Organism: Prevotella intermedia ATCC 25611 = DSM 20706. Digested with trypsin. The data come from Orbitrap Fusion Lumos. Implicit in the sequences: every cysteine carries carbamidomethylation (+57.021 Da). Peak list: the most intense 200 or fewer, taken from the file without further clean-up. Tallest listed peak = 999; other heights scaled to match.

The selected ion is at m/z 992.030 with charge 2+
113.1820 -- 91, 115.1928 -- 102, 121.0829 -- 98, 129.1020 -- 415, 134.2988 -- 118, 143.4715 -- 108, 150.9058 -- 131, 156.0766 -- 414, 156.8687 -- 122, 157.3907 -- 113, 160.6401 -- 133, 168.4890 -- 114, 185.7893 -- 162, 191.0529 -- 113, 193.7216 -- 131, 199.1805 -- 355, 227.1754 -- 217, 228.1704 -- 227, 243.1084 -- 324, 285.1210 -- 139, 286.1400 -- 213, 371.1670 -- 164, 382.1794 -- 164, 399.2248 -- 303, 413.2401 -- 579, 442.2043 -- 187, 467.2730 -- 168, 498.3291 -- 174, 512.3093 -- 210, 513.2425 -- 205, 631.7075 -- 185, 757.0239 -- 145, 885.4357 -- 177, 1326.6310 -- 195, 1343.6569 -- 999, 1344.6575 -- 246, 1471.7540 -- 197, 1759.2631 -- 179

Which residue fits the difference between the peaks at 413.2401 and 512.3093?
The interval measures 99.0692 and matches valine (V), residue mass 99.0684.

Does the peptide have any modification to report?
Modifications to report: none.

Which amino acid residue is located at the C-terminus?
Histidine, i.e. H.

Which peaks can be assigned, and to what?
156.0766 y1, 243.1084 y2, 371.1670 y3, 442.2043 y4, 513.2425 y5, 1343.6569 y12, 1471.7540 y13, 227.1754 b2, 413.2401 b4, 512.3093 b5, 1326.6310 y12-17, 199.1805 a2, 228.1704 internal-VK, 286.1400 internal-GEV, 399.2248 internal-IGEV, 1344.6575 y12 13C

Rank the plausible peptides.
#1 IIGEVKPTEIYNLAAQSH (very high)

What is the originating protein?
GDP-mannose 4,6-dehydratase (gmd, A0A0H5B1J6), residues 79 to 96.